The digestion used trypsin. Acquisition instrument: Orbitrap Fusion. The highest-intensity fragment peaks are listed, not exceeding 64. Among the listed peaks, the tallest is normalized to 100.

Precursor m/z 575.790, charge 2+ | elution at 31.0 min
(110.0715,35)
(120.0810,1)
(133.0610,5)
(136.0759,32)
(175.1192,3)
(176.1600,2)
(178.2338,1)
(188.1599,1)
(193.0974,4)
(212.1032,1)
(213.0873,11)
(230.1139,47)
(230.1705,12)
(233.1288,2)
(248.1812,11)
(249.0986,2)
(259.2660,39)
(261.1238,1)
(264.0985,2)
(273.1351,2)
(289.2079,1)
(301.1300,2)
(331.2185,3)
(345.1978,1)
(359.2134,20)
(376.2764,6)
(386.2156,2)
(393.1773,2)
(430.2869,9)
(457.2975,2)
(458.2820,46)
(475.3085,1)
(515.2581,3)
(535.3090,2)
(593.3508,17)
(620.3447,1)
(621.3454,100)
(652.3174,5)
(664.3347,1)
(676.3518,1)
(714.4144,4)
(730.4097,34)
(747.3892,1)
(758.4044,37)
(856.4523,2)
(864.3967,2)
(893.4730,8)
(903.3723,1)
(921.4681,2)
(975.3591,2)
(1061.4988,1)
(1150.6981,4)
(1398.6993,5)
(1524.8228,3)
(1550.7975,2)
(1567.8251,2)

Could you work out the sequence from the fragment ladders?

The precursor at m/z 575.790 with charge 2+ has a neutral mass of 1149.565 Da.

In the y series, reading runs from the C-terminus and begins at water plus a proton (19.018):
y1 133.0610: +114.0432 = N
y2 230.1139: +97.0529 = P
y3 393.1773: +163.0634 = Y
Step from the final y ion to the whole peptide (MH+): 757.40 = a gap, left open

Stepping through the b ions from the N-terminus, beginning from a proton (1.007):
b1 359.2134: +358.2061 = E with the terminal +229.16
b2 458.2820: +99.0686 = V
b3 621.3454: +163.0634 = Y
b4 758.4044: +137.0590 = H
b5 921.4681: +163.0637 = Y
Taking water and the last b ion from MH+ leaves 211.09 = a gap that could be N + P

The sequence assigned to this spectrum is (tmt)-EVYHYPN, and its computed mass is 1149.566 Da.

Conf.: fairly confident, 95%
Ions assigned: 133.0610 y1, 230.1139 y2, 393.1773 y3, 359.2134 b1, 458.2820 b2, 621.3454 b3, 758.4044 b4, 921.4681 b5, 212.1032 y2-H2O, 213.0873 y2-NH3, 331.2185 a1, 430.2869 a2, 593.3508 a3, 730.4097 a4, 893.4730 a5, 233.1288 int(YP-CO), 261.1238 int(YP), 273.1351 int(YH-CO), 301.1300 int(YH), 110.0715 H immonium, 136.0759 Y immonium, 230.1705 intact tag